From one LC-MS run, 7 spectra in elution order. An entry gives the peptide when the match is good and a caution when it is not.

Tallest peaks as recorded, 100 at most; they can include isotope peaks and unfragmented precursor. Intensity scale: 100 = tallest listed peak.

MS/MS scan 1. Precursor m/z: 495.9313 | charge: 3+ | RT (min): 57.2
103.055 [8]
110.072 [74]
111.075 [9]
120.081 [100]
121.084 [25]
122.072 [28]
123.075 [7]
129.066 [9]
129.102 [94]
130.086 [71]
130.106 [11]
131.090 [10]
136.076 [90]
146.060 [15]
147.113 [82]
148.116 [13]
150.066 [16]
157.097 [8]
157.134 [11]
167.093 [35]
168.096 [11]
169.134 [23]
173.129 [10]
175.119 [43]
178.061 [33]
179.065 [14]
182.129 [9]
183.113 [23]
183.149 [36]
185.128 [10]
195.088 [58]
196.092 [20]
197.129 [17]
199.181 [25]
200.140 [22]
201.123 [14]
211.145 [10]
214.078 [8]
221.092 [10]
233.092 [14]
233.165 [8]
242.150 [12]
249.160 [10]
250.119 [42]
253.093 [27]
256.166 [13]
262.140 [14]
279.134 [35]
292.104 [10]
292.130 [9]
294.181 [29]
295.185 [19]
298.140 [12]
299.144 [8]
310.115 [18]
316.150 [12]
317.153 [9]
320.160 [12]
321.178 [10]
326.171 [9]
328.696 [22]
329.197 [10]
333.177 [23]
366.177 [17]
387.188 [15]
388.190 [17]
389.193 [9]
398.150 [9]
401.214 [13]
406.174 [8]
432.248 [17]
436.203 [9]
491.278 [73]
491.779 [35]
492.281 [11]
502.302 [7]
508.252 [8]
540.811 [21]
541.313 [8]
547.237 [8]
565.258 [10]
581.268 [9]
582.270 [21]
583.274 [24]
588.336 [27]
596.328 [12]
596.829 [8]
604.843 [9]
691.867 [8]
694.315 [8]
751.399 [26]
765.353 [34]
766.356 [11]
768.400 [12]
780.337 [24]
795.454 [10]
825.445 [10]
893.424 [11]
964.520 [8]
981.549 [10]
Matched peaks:
175.119 → y1 +R
401.214 → y3 +PE
328.696 → y5++ +VR
981.549 → y8 +PVE
491.278 → y8++
540.811 → y9++ +V
604.843 → y10++ +Q
406.174 → b3 +NYQ
768.400 → y6-NH3
964.520 → y8-NH3
596.328 → y10-NH3++
250.119 → a2
136.076 → imm. Y
329.197 → y5++ iso1
491.779 → y8++ iso1
492.281 → y8++ iso2
541.313 → y9++ iso1
596.829 → y10-NH3++ iso1
Proposed peptides:
#1 NYQVPVEVRPER, 0.99

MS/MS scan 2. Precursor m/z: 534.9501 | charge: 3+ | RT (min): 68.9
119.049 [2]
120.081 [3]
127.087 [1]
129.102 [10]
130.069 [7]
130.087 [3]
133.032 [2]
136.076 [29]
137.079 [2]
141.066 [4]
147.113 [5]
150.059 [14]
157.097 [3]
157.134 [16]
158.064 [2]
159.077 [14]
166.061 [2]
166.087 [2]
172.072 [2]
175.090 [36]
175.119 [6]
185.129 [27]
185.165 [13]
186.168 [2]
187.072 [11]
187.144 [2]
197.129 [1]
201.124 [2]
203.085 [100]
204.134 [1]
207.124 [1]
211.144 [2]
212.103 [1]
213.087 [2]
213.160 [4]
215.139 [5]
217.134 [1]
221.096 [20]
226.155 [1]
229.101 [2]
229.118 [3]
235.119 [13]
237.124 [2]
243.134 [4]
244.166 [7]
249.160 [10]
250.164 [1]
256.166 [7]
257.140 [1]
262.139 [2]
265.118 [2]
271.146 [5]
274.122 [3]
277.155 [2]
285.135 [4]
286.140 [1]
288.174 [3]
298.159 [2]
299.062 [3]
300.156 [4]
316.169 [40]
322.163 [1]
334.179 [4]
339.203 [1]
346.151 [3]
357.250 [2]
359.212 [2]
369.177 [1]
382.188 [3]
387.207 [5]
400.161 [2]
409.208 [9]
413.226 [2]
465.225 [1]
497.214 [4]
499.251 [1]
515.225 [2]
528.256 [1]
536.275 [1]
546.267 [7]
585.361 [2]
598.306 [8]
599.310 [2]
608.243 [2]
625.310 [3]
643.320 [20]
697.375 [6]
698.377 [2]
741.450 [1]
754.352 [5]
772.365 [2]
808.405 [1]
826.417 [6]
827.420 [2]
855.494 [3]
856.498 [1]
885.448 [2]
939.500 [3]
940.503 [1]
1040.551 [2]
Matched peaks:
175.119 → y1 +R
413.226 → y3 +TH
271.146 → y4++ +Q
598.306 → y5 +G
697.375 → y6 +V
826.417 → y7 +E
939.500 → y8 +L
1040.551 → y9 +T
277.155 → b2 +YL
334.179 → b3 +G
262.139 → y4-H2O++
808.405 → y7-H2O
316.169 → b3-H2O
249.160 → a2
286.140 → internal-GVE
136.076 → imm. Y
137.079 → imm. Y iso1
250.164 → a2 iso1
599.310 → y5 iso1
698.377 → y6 iso1
827.420 → y7 iso1
940.503 → y8 iso1
Proposed peptides:
#1 YLGVETLEVGQTHR as its M+1 isotope, 0.99

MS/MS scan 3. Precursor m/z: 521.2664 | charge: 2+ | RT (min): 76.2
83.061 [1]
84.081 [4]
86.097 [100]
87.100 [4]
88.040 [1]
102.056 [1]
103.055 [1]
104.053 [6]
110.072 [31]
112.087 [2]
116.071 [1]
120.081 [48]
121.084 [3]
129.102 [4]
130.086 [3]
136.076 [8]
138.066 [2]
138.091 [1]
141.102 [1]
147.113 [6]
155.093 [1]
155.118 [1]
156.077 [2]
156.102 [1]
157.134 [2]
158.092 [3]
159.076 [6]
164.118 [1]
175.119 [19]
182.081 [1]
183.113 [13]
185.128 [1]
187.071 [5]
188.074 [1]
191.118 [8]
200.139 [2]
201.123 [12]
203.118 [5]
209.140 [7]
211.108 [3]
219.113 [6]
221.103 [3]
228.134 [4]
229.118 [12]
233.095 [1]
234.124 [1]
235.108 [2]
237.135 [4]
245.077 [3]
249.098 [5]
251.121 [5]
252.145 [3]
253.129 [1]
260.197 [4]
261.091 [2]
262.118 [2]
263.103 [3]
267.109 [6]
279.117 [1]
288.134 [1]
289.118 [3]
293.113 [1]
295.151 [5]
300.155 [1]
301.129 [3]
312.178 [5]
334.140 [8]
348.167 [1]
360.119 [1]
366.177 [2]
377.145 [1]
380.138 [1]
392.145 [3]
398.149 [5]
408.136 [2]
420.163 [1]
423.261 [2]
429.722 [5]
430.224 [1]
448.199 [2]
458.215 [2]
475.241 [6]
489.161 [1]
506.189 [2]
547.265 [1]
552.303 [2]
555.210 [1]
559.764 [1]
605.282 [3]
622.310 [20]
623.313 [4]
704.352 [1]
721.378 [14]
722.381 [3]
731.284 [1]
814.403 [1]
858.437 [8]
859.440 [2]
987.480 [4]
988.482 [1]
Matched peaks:
147.113 → y1 +K
260.197 → y2 +I
423.261 → y3 +Y
552.303 → y4 +E
814.403 → y6 +FD
228.134 → b2 +IN
129.102 → y1-H2O
130.086 → y1-NH3
211.108 → b2-NH3
200.139 → a2
377.145 → internal-NFD
392.145 → internal-FDE
506.189 → internal-NFDE
555.210 → internal-FDEY
84.081 → imm. K-NH3
86.097 → imm. L/I
88.040 → imm. D
102.056 → imm. E
120.081 → imm. F
136.076 → imm. Y
87.100 → imm. L/I iso1
121.084 → imm. F iso1
Proposed peptides:
#1 INFDEYIK, 0.55

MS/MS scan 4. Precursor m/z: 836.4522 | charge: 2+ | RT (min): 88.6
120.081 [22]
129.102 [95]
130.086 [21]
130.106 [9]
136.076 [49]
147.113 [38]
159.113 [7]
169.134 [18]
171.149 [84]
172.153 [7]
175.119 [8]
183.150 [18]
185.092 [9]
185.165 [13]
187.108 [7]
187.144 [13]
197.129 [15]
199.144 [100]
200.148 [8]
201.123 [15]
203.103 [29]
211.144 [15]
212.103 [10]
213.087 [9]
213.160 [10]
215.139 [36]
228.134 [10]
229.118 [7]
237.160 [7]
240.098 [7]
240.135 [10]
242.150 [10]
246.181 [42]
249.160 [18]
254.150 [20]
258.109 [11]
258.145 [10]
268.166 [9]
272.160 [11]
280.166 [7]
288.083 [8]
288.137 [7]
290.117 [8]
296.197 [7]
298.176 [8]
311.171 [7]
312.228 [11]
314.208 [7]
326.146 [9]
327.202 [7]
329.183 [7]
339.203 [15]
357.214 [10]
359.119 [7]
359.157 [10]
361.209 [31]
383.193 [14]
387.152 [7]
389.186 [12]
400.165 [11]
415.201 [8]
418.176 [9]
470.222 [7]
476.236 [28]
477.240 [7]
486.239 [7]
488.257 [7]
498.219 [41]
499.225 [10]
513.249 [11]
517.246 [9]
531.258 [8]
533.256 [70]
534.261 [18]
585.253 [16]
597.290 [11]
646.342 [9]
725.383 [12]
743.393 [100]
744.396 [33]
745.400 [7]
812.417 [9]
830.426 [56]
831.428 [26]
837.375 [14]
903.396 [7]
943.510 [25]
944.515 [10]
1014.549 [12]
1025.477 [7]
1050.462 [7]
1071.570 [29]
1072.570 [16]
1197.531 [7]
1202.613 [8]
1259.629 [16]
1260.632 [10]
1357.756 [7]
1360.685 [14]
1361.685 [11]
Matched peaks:
147.113 → y1 +K
246.181 → y2 +V
361.209 → y3 +D
476.236 → y4 +N(+0.98)
533.256 → y5 +G
646.342 → y6 +I
743.393 → y7 +P
830.426 → y8 +S
943.510 → y9 +L
1014.549 → y10 +A
1071.570 → y11 +G
1202.613 → y12 +M
1259.629 → y13 +G
1360.685 → y14 +T
199.144 → b2 +VV
312.228 → b3 +I
129.102 → y1-H2O
130.086 → y1-NH3
725.383 → y7-H2O
812.417 → y8-H2O
171.149 → a2
183.150 → internal-PI-CO
185.092 → internal-SP
185.165 → internal-VI-CO
187.144 → internal-IT-CO
197.129 → internal-IT-H2O
201.123 → internal-LS
211.144 → internal-PI
213.160 → internal-VI
215.139 → internal-IT
242.150 → internal-GAL
254.150 → internal-ITG-H2O
268.166 → internal-PIG
272.160 → internal-ITG
280.166 → internal-LSP-H2O
288.083 → internal-GN(+0.98)D
290.117 → internal-TGM
296.197 → internal-VIT-H2O
298.176 → internal-LSP
314.208 → internal-VIT
329.183 → internal-GALS
383.193 → internal-PIGN(+0.98)
387.152 → internal-GN(+0.98)DV
498.219 → internal-PIGN(+0.98)D
597.290 → internal-PIGN(+0.98)DV
130.106 → y1-H2O iso1
172.153 → a2 iso1
200.148 → b2 iso1
477.240 → y4 iso1
499.225 → internal-PIGN(+0.98)D iso1
534.261 → y5 iso1
744.396 → y7 iso1
745.400 → y7 iso2
831.428 → y8 iso1
944.515 → y9 iso1
1072.570 → y11 iso1
1260.632 → y13 iso1
1361.685 → y14 iso1
Proposed peptides:
#1 VVITGMGALSPIGN(+0.98)DVK, 0.99

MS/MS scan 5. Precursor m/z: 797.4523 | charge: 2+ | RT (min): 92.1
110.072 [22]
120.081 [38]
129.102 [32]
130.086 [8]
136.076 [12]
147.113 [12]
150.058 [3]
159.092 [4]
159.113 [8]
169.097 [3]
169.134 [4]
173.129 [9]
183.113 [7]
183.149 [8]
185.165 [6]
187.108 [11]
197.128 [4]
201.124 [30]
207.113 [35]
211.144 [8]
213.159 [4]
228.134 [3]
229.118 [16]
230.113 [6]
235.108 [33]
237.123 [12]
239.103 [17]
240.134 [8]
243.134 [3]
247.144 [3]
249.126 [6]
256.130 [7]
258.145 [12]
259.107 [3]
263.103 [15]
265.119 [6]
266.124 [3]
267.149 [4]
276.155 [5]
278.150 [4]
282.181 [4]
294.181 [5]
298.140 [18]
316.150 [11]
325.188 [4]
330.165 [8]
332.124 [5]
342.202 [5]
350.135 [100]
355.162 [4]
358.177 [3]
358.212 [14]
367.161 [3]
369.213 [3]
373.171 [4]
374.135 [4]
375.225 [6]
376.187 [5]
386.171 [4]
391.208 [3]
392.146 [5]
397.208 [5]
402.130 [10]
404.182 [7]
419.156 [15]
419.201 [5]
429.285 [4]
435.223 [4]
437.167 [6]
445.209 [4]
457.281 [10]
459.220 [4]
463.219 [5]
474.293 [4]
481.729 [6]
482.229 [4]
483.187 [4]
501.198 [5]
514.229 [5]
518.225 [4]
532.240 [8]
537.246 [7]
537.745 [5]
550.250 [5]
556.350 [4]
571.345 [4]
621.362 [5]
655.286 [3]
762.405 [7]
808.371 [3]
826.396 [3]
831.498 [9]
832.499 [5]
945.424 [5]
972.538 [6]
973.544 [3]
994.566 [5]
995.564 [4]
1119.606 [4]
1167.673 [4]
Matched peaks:
147.113 → y1 +K
276.155 → y2 +E
375.225 → y3 +V
474.293 → y4 +V
621.362 → y5 +F
831.498 → y7 +PI
994.566 → y8 +Y
258.145 → b2 +KE
373.171 → b3 +D
762.405 → b6 +LIY
972.538 → b8 +PI
1119.606 → b9 +F
129.102 → y1-H2O
130.086 → y1-NH3
240.134 → b2-H2O
355.162 → b3-H2O
120.081 → imm. F
136.076 → imm. Y
832.499 → y7 iso1
973.544 → b8 iso1
995.564 → y8 iso1
Proposed peptides:
#1 KEDLIYPIFVVEK as its M+1 isotope, 0.99

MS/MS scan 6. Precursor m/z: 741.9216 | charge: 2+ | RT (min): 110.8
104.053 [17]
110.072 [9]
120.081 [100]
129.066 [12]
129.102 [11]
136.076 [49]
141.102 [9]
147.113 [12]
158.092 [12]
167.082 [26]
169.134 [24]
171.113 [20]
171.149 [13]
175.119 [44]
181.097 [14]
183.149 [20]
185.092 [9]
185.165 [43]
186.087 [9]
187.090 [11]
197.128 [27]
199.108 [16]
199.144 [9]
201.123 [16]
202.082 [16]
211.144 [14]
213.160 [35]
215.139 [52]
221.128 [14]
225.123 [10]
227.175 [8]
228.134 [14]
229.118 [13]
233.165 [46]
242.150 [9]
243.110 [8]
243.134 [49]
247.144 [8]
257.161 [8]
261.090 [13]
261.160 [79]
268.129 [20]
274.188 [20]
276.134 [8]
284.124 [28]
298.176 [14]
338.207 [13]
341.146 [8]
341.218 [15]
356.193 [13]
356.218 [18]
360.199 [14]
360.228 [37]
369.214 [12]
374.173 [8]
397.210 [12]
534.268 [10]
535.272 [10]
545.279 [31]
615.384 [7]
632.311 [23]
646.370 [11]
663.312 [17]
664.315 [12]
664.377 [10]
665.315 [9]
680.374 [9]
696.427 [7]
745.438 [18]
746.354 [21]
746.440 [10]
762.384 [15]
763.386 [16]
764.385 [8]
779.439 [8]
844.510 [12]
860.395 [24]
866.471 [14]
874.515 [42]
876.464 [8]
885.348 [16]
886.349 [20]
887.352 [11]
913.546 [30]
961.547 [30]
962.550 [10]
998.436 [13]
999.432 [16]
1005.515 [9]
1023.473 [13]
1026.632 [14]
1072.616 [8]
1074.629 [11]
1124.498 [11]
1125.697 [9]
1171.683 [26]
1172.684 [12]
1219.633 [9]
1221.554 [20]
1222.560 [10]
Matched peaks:
175.119 → y1 +R
646.370 → y6
745.438 → y7 +V
844.510 → y8 +V
1072.616 → y10 +DL
243.134 → b2 +EI
158.092 → y1-NH3
225.123 → b2-H2O
215.139 → a2
104.053 → imm. M
746.440 → y7 iso1
Proposed peptides:
#1 EIPADLVVMAVGIR, 0.75

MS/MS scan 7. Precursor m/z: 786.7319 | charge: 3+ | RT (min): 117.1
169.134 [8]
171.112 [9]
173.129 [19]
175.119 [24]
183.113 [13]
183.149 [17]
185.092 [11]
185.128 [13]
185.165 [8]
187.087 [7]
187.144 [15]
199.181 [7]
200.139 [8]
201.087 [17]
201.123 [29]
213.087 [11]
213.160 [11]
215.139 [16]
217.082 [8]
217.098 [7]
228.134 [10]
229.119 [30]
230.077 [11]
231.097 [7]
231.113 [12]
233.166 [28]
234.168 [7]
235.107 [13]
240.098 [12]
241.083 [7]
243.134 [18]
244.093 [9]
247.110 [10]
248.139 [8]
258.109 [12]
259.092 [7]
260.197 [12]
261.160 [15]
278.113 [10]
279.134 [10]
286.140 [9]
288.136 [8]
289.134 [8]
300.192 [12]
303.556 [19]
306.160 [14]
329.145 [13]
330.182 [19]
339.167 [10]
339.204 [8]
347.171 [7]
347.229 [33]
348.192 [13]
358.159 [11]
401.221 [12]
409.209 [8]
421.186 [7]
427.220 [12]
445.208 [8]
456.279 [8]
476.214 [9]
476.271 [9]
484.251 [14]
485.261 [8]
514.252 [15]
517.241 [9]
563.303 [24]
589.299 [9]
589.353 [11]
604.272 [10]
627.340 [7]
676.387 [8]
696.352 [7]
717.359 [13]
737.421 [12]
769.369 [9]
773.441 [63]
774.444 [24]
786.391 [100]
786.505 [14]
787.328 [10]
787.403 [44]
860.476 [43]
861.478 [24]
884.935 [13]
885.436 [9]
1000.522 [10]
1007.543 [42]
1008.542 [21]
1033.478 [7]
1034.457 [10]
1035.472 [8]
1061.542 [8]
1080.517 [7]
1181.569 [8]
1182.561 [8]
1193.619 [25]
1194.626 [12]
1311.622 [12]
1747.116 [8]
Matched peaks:
260.197 → y2 +LK
347.229 → y3 +S
563.303 → y5 +TD
676.387 → y6 +L
773.441 → y7 +P
860.476 → y8 +S
1007.543 → y9 +F
1193.619 → y10 +W
347.171 → b3 +QFA
476.214 → b4 +E
604.272 → b5 +Q
717.359 → b6 +L
330.182 → y6-NH3++
1033.478 → b9-H2O
1034.457 → b9-NH3
248.139 → a2
329.145 → internal-AEQ
421.186 → internal-WFS
427.220 → internal-PLTD
514.252 → internal-PLTDS
627.340 → internal-PLTDSL
774.444 → y7 iso1
861.478 → y8 iso1
1008.542 → y9 iso1
1194.626 → y10 iso1
Proposed peptides:
#1 QFAEQLYNGLWFSPLTDSLK as its M+1 isotope, 0.98

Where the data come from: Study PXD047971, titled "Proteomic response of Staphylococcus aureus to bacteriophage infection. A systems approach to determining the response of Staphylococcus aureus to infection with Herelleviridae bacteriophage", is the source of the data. The sample material stems from Staphylococcus aureus. Experimental condition: strain: SA191REV (sequence type 239); material: cells; medium: LB. Proteolytic enzyme: trypsin. The instrument used was Q Exactive HF.